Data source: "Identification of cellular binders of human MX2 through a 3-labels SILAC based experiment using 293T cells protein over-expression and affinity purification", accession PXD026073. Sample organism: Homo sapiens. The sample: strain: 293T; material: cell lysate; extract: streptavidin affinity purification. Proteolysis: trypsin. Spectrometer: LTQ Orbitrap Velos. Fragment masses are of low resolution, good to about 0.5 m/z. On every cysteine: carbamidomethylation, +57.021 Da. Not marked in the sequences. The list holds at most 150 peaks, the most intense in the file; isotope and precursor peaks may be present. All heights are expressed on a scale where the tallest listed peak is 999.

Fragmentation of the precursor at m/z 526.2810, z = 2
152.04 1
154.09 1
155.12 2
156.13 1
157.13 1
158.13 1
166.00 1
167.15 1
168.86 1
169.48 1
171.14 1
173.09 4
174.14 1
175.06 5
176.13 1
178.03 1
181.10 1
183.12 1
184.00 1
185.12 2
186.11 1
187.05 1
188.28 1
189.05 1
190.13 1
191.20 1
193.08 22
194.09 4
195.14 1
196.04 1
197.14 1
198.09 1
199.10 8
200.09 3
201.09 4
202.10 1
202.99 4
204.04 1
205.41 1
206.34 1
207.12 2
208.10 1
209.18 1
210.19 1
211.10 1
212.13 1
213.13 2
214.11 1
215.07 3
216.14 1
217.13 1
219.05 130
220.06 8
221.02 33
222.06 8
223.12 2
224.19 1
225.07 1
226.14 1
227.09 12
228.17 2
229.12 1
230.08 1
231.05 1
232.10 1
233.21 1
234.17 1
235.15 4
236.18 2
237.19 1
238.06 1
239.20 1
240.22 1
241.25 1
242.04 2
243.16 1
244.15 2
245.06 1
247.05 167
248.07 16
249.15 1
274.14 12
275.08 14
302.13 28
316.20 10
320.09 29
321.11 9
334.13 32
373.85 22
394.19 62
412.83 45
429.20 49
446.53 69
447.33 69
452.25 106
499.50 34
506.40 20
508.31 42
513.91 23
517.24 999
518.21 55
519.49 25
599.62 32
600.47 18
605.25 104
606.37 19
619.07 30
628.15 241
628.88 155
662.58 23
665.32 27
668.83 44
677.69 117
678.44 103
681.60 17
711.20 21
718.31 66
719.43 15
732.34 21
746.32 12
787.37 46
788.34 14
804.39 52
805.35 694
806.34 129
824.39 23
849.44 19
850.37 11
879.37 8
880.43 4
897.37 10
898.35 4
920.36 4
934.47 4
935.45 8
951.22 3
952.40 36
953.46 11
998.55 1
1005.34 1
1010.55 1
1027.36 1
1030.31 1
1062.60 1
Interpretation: VFSLSSEFK(+8) (very high)
Modifications: a heavy SILAC label on K9
Chemical formula: C43[13C]6H74N8[15N]2O15
Calculated monoisotopic mass: 1050.5477 Da
Precursor error: -0.3 ppm
Share of listed intensity explained: 60%
Backbone bonds with an ion: 5 of 8
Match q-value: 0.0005
Species: Homo sapiens
Precursor neutral mass: 1050.547 Da
Order taken from the database: S5-E7, F8-K9
Identified fragments: 302.13 = y2, 605.25 = y5, 718.31 = y6, 805.35 = y7, 952.40 = y8, 247.05 = b2, 334.13 = b3, 787.37 = y7-H2O, 394.19 = y7-H2O^2, 429.20 = b4-H2O, 732.34 = b7-H2O, 219.05 = a2, 517.24 = prec-H2O^2, 606.37 = y5 iso1, 719.43 = y6 iso1, 788.34 = y7-H2O iso1, 806.34 = y7 iso1, 953.46 = y8 iso1